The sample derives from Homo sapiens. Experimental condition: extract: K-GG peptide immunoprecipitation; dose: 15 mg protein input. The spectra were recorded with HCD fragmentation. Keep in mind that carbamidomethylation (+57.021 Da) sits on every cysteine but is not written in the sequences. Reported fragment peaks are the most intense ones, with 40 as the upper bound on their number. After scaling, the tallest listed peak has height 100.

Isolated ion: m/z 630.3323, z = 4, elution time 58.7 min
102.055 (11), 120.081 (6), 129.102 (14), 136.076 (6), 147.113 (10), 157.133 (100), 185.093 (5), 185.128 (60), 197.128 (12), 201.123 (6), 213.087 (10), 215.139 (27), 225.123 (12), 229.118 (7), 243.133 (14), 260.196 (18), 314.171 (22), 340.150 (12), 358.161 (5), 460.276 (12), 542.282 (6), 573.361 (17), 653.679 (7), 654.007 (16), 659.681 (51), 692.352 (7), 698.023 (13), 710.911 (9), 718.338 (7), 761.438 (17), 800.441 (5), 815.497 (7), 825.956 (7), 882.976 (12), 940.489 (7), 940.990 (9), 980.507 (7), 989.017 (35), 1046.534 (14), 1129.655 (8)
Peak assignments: Imm-E (102.055), Imm-Y (136.076), a2 (157.133), b2 (185.128), y2 (260.196), b3 (314.171), b5 (542.282), y5 (573.361), y17+++ (659.681), y18+++ (698.023), y12++ (710.911), y13++ (761.438), y14++ (825.956), y15++ (882.976), y16++ (940.489), y16++ M+1 (940.990), y17-NH3++ (980.507), y17++ (989.017), y18++ (1046.534), y10 (1129.655)
Possible peptides: {"ALELDPDNETYKSN(deam)LKIAELKL": 0.90}
Elemental formula: C112H184N26O39
Precursor error: -8.5 ppm
Bonds covered: 12 of 21
Protein: Small glutamine-rich tetratricopeptide repeat-containing protein alpha (SGTA, O43765)